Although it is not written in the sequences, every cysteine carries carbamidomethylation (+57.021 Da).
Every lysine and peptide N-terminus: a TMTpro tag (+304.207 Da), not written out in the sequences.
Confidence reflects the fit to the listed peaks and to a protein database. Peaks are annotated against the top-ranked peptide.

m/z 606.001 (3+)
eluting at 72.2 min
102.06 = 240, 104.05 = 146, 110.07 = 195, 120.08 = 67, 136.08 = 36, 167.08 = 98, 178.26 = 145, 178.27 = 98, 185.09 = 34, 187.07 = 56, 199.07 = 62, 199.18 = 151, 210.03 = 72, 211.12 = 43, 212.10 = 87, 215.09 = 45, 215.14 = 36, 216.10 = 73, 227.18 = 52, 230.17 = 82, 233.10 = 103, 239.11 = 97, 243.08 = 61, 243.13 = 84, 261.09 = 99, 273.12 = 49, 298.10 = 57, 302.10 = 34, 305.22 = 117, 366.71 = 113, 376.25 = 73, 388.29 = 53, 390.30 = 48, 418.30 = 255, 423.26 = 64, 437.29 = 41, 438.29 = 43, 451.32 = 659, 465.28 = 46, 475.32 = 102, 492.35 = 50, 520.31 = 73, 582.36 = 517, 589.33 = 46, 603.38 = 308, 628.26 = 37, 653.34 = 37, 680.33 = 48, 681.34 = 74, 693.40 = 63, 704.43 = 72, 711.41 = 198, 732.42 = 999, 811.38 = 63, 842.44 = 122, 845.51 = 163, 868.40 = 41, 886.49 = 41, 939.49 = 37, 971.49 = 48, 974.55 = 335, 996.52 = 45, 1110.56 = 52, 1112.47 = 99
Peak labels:
imm E 102.06
imm M 104.05
internal Q[Deamidated]I-CO 215.14
internal EM-CO 233.10
internal EM-H2O 243.08
internal Q[Deamidated]I 243.13
internal EM 261.09
whole tag 305.22
a1 390.30
b1 418.30
y1 451.32
b2 475.32
y2 582.36
b3 603.38
y3-H2O 693.40
a4 704.43
y3 711.41
b4 732.42
y4 842.44
b5 845.51
y5 971.49
b6 974.55
Matches: {"IGQQ[Deamidated]IEMEMK": "secure, 98%"}
PTMs: deamidation on Q4
Chemical formula: C66[13C]14H136N14[15N]4O24S2
Calculated mass: 1814.9767 Da
Explained intensity: 63%
Cleavages seen: 9 of 9
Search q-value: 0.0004
Protein match: Titin (Ttn, A2ASS6)
Protein positions: 3450-3459
Precursor neutral mass: 1814.981 Da
Order taken from the database: none

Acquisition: Sample origin: Mus musculus. The sample was digested using trypsin. Precursors were fragmented using HCD; instrument: Orbitrap Fusion Lumos.